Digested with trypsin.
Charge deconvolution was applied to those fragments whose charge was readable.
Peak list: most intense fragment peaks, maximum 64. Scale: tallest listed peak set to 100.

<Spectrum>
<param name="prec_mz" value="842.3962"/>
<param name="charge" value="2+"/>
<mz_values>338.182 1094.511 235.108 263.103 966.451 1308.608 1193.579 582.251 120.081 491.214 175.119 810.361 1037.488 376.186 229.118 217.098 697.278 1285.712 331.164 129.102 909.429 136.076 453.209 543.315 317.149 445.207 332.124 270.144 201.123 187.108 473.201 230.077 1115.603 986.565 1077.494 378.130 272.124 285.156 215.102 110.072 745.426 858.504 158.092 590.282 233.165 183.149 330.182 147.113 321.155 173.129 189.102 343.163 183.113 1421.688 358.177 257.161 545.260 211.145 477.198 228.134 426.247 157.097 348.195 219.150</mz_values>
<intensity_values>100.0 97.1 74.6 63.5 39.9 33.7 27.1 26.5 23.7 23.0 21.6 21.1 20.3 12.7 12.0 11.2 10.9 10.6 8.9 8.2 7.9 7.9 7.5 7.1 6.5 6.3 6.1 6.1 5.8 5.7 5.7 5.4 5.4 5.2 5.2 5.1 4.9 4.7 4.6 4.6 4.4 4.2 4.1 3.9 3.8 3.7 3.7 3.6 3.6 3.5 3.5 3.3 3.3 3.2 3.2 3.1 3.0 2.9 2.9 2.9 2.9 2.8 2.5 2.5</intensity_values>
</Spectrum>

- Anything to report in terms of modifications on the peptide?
  Yes, deamidation on N1.

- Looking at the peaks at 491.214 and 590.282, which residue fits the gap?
  The gap amounts to 99.068; the matching residue is valine (V) at residue mass 99.068.

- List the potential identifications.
  N(deam)FIDVGAGVIDEDYR 98%

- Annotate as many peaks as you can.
  - 175.119: y1 +R
- 338.182: y2 +Y
- 453.209: y3 +D
- 582.251: y4 +E
- 697.278: y5 +D
- 810.361: y6 +I
- 909.429: y7 +V
- 966.451: y8 +G
- 1037.488: y9 +A
- 1094.511: y10 +G
- 1193.579: y11 +V
- 1308.608: y12 +D
- 1421.688: y13 +I
- 263.103: b2 +N(deam)F
- 376.186: b3 +I
- 491.214: b4 +D
- 590.282: b5 +V
- 158.092: y1-NH3
- 321.155: y2-NH3
- 1077.494: y10-NH3
- 358.177: b3-H2O
- 473.201: b4-H2O
- 235.108: a2
- 348.195: a3
- 129.102: internal-VG-CO
- 157.097: internal-VG
- 187.108: internal-DV-CO
- 201.123: internal-ID-CO
- 215.102: internal-DV
- 228.134: internal-VGA
- 229.118: internal-ID
- 272.124: internal-DVG
- 285.156: internal-VGAG
- 343.163: internal-DVGA
- 120.081: imm(F)
- 136.076: imm(Y)

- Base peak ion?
  That peak, m/z 338.182, is y2: the last 2 residues (YR), charge 1+.

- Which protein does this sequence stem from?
  Deoxyuridine 5'-triphosphate nucleotidohydrolase (LOC118278241, A0A9R0ESG6, Spodoptera frugiperda), residues 74 to 88; it is shared, with other genes numbering 1.

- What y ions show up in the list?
  y1, y2, y3, y4, y5, y6, y7, y8, y9, y10, y11, y12 and y13.

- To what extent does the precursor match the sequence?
  The expected m/z is 842.3967, making the error -0.6 ppm.